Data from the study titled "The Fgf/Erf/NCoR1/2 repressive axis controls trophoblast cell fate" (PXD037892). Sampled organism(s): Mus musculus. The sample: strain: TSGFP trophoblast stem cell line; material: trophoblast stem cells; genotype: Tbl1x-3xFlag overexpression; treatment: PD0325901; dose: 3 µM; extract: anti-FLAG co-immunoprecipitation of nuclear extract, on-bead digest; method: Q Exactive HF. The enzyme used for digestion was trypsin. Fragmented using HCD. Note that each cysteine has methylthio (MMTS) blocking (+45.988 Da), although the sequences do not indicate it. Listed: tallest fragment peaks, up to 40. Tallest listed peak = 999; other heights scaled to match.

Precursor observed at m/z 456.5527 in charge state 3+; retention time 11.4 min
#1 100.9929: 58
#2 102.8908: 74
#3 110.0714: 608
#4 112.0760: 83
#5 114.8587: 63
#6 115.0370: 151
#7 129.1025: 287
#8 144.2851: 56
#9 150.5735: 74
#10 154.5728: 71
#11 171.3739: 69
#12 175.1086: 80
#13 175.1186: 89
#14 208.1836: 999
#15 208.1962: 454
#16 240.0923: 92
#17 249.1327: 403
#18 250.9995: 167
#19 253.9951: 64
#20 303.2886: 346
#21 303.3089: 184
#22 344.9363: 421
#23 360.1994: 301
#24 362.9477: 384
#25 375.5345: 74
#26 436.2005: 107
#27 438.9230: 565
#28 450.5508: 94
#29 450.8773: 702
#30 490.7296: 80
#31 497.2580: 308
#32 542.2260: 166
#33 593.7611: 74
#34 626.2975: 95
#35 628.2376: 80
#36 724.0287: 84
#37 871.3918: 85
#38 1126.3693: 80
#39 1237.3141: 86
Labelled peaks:
m/z 175.1186: y1+ +R
m/z 360.1994: y3+ +GQ
m/z 497.2580: y4+ +H
m/z 249.1327: y4++
m/z 626.2975: y5+ +E
m/z 542.2260: y10++
m/z 871.3918: b8+
m/z 436.2005: b8++
m/z 450.5508: precursor-H2O+++
m/z 450.8773: precursor-NH3+++
m/z 110.0714: imm(H)
Shortlist:
1. KRPCGPGEHGQR [0.90]
Elemental formula: C54H90N22O16S2 | Error: +1.2 ppm | Bonds covered: 5 of 11 | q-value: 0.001 | Protein's organism: Mus musculus